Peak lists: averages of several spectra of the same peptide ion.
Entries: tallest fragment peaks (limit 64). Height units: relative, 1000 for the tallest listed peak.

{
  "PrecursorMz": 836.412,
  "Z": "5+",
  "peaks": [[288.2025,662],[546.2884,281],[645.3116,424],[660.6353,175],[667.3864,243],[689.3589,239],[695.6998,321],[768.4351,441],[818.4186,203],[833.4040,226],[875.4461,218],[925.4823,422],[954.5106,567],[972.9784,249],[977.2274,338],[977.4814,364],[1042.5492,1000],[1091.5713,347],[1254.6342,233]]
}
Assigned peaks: {"288.2025": "y2", "546.2884": "y8^2+", "667.3864": "y5", "768.4351": "y6", "818.4186": "y13^2+", "925.4823": "y15^2+", "954.5106": "y7", "1042.5492": "y17^2+", "1091.5713": "y8", "1254.6342": "y9"}
Sequence: LC[+57.0215]TGDASDREKFDAWAATVPHTIGNPLYHWTHLELR
ID confidence: highly likely
Chemical formula: C187H277N53O55S
Protein match: Uronate isomerase (uxaC, P0A8G3)
Location: 74-109
Order not fixed by the main ion series: L1-V19, P20-H21, T22-I23, G24-L27, H32-E34, L35-R36

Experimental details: Source organism: Escherichia coli. Fragmentation: HCD.